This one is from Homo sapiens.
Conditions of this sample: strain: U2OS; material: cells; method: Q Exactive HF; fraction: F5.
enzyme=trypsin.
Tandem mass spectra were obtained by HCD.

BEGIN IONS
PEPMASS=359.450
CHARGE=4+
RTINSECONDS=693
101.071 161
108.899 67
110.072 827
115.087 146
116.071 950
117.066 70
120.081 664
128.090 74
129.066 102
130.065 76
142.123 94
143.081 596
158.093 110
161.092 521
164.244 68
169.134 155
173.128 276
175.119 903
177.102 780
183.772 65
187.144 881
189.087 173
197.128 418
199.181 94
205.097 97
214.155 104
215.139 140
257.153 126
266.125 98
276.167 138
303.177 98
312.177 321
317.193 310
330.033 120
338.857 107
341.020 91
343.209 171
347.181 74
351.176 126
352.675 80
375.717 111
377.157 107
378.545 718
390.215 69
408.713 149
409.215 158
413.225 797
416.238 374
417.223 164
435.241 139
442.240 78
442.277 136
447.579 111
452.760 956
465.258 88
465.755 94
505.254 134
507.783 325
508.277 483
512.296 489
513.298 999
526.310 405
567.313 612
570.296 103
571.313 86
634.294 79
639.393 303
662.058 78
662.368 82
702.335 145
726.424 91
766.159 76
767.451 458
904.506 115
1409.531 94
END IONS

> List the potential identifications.
STLTQHQIIHTR
Certainty: 0.99

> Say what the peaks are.
101.071 -> immonium Q; 110.072 -> immonium H; 158.093 -> y1-NH3; 161.092 -> a2; 175.119 -> y1; 187.144 -> internal TL-CO; 189.087 -> b2; 197.128 -> internal TL-H2O; 215.139 -> internal TL; 266.125 -> internal QH; 276.167 -> y2; 375.717 -> y6-NH3^2+; 378.545 -> y9^3+; 413.225 -> y3; 416.238 -> y10^3+; 452.760 -> y7^2+; 507.783 -> y8-H2O^2+; 508.277 -> y8-NH3^2+; 526.310 -> y4; 567.313 -> y9^2+; 571.313 -> b10-H2O^2+; 639.393 -> y5; 767.451 -> y6; 904.506 -> y7

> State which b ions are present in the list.
b2.